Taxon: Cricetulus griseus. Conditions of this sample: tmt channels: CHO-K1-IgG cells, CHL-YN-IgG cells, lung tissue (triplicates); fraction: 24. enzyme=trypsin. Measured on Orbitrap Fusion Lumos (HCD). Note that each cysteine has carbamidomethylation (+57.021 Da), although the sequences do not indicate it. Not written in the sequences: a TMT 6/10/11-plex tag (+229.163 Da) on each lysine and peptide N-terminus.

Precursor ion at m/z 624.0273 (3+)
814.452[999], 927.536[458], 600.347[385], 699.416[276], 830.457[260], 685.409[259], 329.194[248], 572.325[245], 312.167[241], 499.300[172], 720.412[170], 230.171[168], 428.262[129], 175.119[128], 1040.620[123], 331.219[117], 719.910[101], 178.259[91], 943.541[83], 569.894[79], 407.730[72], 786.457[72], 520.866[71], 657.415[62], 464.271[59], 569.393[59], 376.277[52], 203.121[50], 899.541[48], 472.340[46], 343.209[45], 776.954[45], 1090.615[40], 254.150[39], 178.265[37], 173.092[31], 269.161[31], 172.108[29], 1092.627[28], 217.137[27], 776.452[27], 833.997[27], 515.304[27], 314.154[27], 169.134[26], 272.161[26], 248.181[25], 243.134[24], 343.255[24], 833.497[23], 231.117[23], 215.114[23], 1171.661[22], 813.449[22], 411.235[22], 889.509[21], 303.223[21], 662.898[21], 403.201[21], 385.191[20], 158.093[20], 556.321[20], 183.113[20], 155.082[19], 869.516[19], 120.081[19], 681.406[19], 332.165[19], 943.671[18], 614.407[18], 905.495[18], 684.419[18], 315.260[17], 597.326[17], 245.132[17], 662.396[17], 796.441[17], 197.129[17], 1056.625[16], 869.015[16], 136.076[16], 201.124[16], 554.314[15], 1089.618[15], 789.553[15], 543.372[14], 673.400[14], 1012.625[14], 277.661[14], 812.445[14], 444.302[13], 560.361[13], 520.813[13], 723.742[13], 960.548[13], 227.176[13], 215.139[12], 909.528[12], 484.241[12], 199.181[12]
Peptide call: TPSGLELLMVTAVPGR
Est. probability: 0.99
PTMs: only the fixed ones; Calculated mass: 1869.0597 Da; Error: +0.2 ppm; Protein: Glutathione reductase (Gsr, A0A3L7IJ87); Order not shown by the fragments: P2-S3, A12-V13, P14-G15
Interpreted peaks: internal PG 155.082, y1-NH3 158.093, internal VP-CO 169.134, internal TA 173.092, y1 175.119, internal VT-H2O 183.113, internal VP 197.129, internal LL-CO 199.181, internal VT 201.124, internal MV-CO 203.121, y2-NH3 215.114, internal LE-CO 215.139, internal LM-CO 217.137, internal LL 227.176, cleaved tag 230.171, internal MV 231.117, internal LE 243.134, internal LM 245.132, internal VPG 254.150, internal VTA 272.161, a1 303.223, y3-NH3 312.167, internal MVT-H2O 314.154, y3 329.194, b1 331.219, internal MVT 332.165, internal MVTA 403.201, y4-NH3 411.235, internal PSGLE 484.241, y5 499.300, b3 515.304, b4-H2O 554.314, b4 572.325, internal PSGLEL 597.326, y6 600.347, a5 657.415, y7-H2O 681.406, b5 685.409, y7 699.416, a6 786.457, b6-H2O 796.441, y8-H2O 812.445, b6 814.452, y8 830.457, a7 899.541, b7-H2O 909.528, b7 927.536, y9 943.541, a8 1012.625, b8 1040.620, y10 1056.625, b9 1171.661